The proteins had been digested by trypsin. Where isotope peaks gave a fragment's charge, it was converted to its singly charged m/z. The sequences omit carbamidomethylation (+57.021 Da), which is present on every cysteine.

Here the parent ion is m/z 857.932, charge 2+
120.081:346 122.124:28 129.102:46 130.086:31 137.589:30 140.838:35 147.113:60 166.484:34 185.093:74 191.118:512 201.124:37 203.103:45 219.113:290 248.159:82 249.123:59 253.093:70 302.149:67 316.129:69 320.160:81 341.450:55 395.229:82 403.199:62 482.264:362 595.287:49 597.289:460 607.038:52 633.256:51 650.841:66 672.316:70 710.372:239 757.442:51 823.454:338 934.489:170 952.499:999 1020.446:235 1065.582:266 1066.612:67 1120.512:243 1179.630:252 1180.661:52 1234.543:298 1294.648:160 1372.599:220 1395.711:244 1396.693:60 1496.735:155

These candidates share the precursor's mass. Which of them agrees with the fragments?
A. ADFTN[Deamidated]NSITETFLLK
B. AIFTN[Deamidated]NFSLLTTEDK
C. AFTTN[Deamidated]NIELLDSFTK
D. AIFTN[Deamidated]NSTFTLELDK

C, i.e. AFTTN[Deamidated]NIELLDSFTK. Per candidate, the matched b and y ions number 1 for A, 1 for B, 15 for C and 1 for D.

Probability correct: 98%
Fragment assignments: {"y(1)": 147.113, "y(2)": 248.159, "y(3)": 395.229, "y(4)": 482.264, "y(5)": 597.289, "y(6)": 710.372, "y(7)": 823.454, "y(8)": 952.499, "y(9)": 1065.582, "y(10)": 1179.630, "y(11)": 1294.648, "y(12)": 1395.711, "y(13)": 1496.735, "b(2)": 219.113, "b(3)": 320.160, "y(1)-18": 129.102, "y(1)-17": 130.086, "y(8)-18": 934.489, "b(3)-18": 302.149, "b(4)-18": 403.199, "b(6)-17": 633.256, "a(2)": 191.118, "int TT-18": 185.093, "int TT": 203.103, "int FT": 249.123, "F immonium": 120.081}